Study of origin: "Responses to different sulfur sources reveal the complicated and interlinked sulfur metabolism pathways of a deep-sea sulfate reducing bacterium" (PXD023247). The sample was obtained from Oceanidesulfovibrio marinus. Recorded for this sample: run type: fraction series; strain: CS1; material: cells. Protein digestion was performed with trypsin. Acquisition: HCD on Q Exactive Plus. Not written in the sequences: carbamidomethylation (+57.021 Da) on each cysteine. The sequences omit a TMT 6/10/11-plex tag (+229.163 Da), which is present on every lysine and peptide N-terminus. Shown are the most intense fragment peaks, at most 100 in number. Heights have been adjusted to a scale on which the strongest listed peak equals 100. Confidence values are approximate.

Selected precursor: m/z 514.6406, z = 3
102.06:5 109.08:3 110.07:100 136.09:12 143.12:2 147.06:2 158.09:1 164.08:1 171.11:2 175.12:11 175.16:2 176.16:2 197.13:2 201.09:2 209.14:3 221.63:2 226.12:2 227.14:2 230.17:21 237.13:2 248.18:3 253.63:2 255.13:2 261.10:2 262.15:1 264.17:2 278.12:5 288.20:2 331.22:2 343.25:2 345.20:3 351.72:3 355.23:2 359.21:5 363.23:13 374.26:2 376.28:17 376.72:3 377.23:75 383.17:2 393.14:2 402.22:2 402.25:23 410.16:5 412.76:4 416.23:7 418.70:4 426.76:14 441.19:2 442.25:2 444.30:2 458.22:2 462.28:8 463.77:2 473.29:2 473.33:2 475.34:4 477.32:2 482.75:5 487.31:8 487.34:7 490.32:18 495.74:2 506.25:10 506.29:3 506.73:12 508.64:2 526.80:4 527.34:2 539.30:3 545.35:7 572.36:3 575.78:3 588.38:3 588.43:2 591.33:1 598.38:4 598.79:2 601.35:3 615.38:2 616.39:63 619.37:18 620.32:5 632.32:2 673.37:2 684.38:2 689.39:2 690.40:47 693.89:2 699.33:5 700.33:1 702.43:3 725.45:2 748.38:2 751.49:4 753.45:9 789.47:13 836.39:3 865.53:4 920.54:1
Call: LTTAHVAENK
How sure: 99%
PTMs: only the fixed ones
Molecular formula: C62[13C]8H118N16[15N]2O20
Theoretical neutral mass: 1540.8979 Da
Precursor error: +1.3 ppm
Matched intensity: 64%
Cleavages seen: 9 of 9
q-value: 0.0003
Neutral mass: 1540.900 Da
Peptide ends: one end was not made by the enzyme
Peak labels: Imm-H = 110.07, b5^2+ = 377.23, b4 = 616.39, y4 = 690.40, intact tag = 230.17, y3 = 619.37, y2 = 490.32, y1 = 376.28, b6^2+ = 426.76, y5 = 789.47, b5 = 753.45, b7^2+ = 462.28, b3 = 545.35, Imm-E = 102.06, b4-H2O = 598.38, b8^2+ = 526.80, y3-H2O = 601.35, internal HV-CO = 209.14, internal VA = 171.11, b1 = 343.25, internal HV = 237.13, b3-H2O = 527.34, y4-NH3 = 673.37, internal VA-CO = 143.12, y2-NH3 = 473.29, a5 = 725.45, precursor-H2O^3+ = 508.64, y6^2+ = 463.77, internal AE = 201.09, b2 = 444.30